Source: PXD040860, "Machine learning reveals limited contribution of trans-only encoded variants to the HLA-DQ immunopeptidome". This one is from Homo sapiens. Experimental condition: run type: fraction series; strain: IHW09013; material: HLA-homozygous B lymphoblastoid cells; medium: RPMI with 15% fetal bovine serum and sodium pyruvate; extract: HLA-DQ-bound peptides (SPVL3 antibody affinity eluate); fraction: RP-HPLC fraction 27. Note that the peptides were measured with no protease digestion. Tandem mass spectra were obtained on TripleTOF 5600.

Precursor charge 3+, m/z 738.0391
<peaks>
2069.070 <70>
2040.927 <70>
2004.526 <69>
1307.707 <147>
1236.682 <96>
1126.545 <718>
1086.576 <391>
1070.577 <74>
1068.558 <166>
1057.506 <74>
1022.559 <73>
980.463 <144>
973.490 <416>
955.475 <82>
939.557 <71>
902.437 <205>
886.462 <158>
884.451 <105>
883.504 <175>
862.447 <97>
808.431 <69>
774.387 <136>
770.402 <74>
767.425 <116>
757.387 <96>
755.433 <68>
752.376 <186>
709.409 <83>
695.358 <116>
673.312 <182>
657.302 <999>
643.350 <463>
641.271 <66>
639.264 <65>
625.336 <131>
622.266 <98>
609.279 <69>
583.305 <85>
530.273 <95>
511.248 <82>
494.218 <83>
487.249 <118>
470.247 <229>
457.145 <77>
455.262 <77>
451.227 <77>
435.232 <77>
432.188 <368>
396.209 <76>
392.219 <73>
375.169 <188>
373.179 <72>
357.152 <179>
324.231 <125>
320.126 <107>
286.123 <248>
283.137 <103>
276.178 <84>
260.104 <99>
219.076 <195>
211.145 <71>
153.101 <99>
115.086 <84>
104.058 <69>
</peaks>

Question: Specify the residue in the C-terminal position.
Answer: Q, glutamine.

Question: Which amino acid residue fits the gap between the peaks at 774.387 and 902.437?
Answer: It works out to 128.050, which fits glutamine (Q) (residue mass 128.059).

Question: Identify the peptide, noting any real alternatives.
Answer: M(ox)ATPLLMQALPMGALPQGPMQ
Confidence: confident, 99%

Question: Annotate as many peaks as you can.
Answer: 657.302 -> y6, 1126.545 -> y11, 643.350 -> b6, 973.490 -> b9, 1086.576 -> b10, 432.188 -> y4, 286.123 -> int(PMG), 470.247 -> int(PMGAL), 902.437 -> b8, 219.076 -> b2, 375.169 -> y3, 1068.558 -> b10-H2O, 774.387 -> b7, 625.336 -> b6-H2O, 324.231 -> int(PLL), 320.126 -> b3, 884.451 -> b8-H2O, 283.137 -> int(PQG), 260.104 -> y2-H2O, 530.273 -> b5, 955.475 -> b9-H2O, 455.262 -> int(PLLM), 770.402 -> y7, 1022.559 -> b10-CH4SO, 211.145 -> int(PL)

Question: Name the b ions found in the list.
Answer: b2, b3, b5, b6, b7, b8, b9 and b10.

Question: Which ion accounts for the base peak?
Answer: The peak at m/z 657.302 is assigned to y6, which represents the last 6 residues (PQGPMQ), charge 1+.